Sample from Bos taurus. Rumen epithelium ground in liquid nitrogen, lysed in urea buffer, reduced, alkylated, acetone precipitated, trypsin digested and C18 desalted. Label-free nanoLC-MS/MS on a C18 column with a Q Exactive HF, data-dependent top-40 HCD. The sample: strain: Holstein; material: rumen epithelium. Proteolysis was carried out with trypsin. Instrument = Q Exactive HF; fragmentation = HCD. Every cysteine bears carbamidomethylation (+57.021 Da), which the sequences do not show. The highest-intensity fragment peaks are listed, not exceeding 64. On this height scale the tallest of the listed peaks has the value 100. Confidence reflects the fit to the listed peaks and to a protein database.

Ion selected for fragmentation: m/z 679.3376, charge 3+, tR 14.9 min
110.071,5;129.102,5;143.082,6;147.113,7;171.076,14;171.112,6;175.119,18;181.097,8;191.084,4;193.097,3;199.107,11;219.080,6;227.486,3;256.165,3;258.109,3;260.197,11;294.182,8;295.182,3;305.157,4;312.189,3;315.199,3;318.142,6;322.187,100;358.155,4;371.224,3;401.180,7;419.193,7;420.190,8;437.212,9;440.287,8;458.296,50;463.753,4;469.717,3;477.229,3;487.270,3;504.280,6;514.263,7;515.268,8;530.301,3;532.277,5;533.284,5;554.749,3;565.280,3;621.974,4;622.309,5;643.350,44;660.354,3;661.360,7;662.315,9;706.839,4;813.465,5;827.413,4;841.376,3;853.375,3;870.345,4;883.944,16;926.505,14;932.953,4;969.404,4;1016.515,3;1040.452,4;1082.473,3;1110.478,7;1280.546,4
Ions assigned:
175.119  y1 +R
530.301  y5
643.350  y6 +P(+15.99)
813.465  y8 +GL
926.505  y9 +P(+15.99)
463.753  y9++
827.413  y17++
883.944  y18++ +P(+15.99)
853.375  b9
1110.478  b12 +P(+15.99)GS
1280.546  b14 +P(+15.99)G
258.109  int. P(+15.99)GS
Likeliest peptide: DGPP(+15.99)GRP(+15.99)GSP(+15.99)GSP(+15.99)GLP(+15.99)GQIGR
P(correct): 40%
Next best: -